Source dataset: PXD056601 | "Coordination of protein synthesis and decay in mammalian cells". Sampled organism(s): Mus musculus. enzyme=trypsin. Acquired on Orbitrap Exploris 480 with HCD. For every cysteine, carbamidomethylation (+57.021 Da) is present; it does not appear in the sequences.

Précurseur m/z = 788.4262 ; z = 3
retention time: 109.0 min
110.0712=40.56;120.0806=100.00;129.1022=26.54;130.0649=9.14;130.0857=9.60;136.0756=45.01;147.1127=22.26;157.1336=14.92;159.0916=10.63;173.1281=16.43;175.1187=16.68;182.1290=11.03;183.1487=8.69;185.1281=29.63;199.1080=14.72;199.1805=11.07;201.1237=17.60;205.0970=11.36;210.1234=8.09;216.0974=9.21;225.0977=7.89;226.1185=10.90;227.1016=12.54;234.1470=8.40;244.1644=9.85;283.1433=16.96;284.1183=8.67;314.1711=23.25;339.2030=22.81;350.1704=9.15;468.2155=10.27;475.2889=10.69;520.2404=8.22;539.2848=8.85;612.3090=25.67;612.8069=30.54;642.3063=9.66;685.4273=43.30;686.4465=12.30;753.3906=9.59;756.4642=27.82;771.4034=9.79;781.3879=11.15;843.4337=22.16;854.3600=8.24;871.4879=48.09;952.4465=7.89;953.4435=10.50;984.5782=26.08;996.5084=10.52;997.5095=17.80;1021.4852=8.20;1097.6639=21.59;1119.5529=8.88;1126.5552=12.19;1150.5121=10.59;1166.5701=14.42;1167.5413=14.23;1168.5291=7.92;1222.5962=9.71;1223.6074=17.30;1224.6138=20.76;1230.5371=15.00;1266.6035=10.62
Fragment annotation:
147.1127  y1 +K
234.1470  y2 +S
475.2889  y4 +QL
685.4273  y6 +PI
756.4642  y7 +A
871.4879  y8 +D
984.5782  y9 +L
1097.6639  y10 +L
185.1281  b2 +LA
314.1711  b3 +E
539.2848  b5 +PQ
781.3879  b7 +NQ
952.4465  b9 +GN
1167.5413  b11 +SQ
1266.6035  b12 +V
129.1022  y1-H2O
130.0857  y1-NH3
1021.4852  b10-H2O
1150.5121  b11-NH3
157.1336  a2
753.3906  a7
339.2030  int(PIQ)
Candidates: {"LAEPQNQGNSQVLLDAPIQLSK": 0.99}
Modified residues: none; Elemental formula: C102H171N29O35; Error: +3.2 ppm; Matched intensity: 38%; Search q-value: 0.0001; From protein: ATP-binding cassette sub-family F member 3 (Abcf3, Q8K268); Protein positions: 74-95; Measured neutral mass: 2362.257 Da; Order not fixed by the main ion series: L1-A2, P4-Q5, N6-Q7, G8-N9, S10-Q11, P17-I18, Q19-L20